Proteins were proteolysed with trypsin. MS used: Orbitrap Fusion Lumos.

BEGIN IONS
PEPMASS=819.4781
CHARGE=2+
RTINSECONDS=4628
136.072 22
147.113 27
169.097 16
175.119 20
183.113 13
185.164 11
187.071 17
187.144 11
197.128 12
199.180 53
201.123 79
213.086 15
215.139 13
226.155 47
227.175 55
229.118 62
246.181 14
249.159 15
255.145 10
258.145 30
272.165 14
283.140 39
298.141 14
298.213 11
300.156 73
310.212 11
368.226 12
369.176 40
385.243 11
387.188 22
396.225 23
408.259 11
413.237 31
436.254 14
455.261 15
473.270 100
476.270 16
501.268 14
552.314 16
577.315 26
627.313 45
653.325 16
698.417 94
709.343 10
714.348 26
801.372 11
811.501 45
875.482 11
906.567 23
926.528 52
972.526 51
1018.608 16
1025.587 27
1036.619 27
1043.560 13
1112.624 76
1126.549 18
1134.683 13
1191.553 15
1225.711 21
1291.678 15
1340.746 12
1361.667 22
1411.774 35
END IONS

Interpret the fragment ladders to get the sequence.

Precursor m/z 819.4781 at 2+ works out to 1636.942 Da neutral mass.

The y ladder begins at 19.018 (water plus a proton) and is read from the C-terminus:
y1 147.113: +128.095 = K
y 473.270: +326.157 = a gap, not read here
y 698.417: +225.147 = a gap that may be K + P (this step gives no order)
y 811.501: +113.084 = L/I
y 926.528: +115.027 = D
y 1025.587: +99.059 = V
y 1112.624: +87.037 = S
y 1225.711: +113.087 = L/I
y 1340.746: +115.035 = D
y 1411.774: +71.028 = A
The gap from the last y ion to the whole peptide (MH+) is 226.17, which corresponds to tentatively L/I + L/I

b series | from N-terminus | start H+ (1.007):
b2 227.175: +226.168 = tentatively L/I + L/I
b3 298.213: +71.038 = A
b4 413.237: +115.024 = D

The steps fix [226.168]ADLSVDL[225.147][326.157]K, where a mass stands for residues that they leave open. L = Leu or Ile.

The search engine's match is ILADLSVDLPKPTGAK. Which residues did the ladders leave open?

Gap 226.168 -> IL (226.168)
Gap 225.147 -> PK (225.148)
Gap 326.157 -> PTGA (326.159)
Its calculated mass is 1636.940 Da, and the precursor gives 1636.942.

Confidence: confident, 99%
Ion assignments:
mz,ion
147.113,y1
187.071,AD internal
199.180,a2
201.123,y2-NH3
226.155,PK internal
227.175,b2
229.118,DL internal
258.145,y3-NH3
298.213,b3
300.156,LAD internal
385.243,a4
387.188,ADLS internal
413.237,b4
455.261,y5-H2O
473.270,y5
552.314,PKPTGA internal
698.417,y7
811.501,y8
926.528,y9
1025.587,y10
1112.624,y11
1225.711,y12
1340.746,y13
1411.774,y14